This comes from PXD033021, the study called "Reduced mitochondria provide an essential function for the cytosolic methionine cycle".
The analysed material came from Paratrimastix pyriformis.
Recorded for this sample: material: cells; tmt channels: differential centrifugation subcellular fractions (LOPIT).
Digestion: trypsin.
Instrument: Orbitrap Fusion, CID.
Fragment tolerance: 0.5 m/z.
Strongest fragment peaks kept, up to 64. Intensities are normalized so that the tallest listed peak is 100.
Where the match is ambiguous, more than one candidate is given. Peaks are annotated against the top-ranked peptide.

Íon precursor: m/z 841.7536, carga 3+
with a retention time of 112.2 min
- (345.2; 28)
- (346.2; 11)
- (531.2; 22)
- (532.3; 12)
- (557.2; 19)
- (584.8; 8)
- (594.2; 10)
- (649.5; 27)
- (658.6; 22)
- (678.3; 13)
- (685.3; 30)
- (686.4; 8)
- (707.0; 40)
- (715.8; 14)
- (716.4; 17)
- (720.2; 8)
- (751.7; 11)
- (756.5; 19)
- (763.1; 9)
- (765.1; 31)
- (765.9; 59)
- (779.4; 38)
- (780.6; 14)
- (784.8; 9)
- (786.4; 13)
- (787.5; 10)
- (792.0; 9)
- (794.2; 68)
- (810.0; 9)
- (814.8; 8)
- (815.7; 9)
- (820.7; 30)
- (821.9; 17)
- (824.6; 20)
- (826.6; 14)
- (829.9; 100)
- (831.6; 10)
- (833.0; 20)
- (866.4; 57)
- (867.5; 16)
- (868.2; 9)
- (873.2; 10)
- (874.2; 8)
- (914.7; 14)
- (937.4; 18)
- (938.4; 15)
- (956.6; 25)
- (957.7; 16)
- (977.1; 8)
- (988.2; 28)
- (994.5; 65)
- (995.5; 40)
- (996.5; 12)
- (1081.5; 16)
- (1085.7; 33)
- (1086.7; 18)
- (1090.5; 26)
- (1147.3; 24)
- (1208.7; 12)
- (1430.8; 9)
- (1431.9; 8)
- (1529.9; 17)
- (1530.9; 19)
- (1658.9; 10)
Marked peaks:
m/z 531.2: y5
m/z 678.3: y6
m/z 779.4: y7
m/z 866.4: y8
m/z 937.4: y9
m/z 994.5: y10
m/z 720.2: y14^2
m/z 557.2: b3
m/z 685.3: b4
m/z 786.4: b5
m/z 956.6: b7
m/z 1085.7: b8
m/z 1430.8: b11
m/z 715.8: b11^2
m/z 1529.9: b12
m/z 765.1: b12^2
m/z 794.2: b13^2
m/z 829.9: b14^2
m/z 873.2: b15^2
m/z 707.0: b11-H2O^2
m/z 756.5: b12-H2O^2
m/z 820.7: b14-H2O^2
m/z 988.2: b17-H2O^2
m/z 345.2: y3 or b1
m/z 1090.5: y21^2 or b19^2
m/z 686.4: b4 isotope
m/z 867.5: y8 isotope
m/z 957.7: b7 isotope
m/z 995.5: y10 isotope
m/z 1086.7: b8 isotope
m/z 1431.9: b11 isotope
m/z 1530.9: b12 isotope
Possible peptides: {"(tmt)-DVLQTGLETEDVGASTM(ox)GELGR": 0.99}
Modified residues: a TMT 6/10/11-plex tag on the N-terminus and oxidation on M17 | Theoretical neutral mass: 2522.2373 Da | Precursor mass error: +0.7 ppm | Matched intensity: 66% | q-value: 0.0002 | Protein's organism: Paratrimastix pyriformis | Observed mass: 2522.239 Da | Order not fixed by the main ion series: D1-L3, G6-L7, T9-D11, G18-R22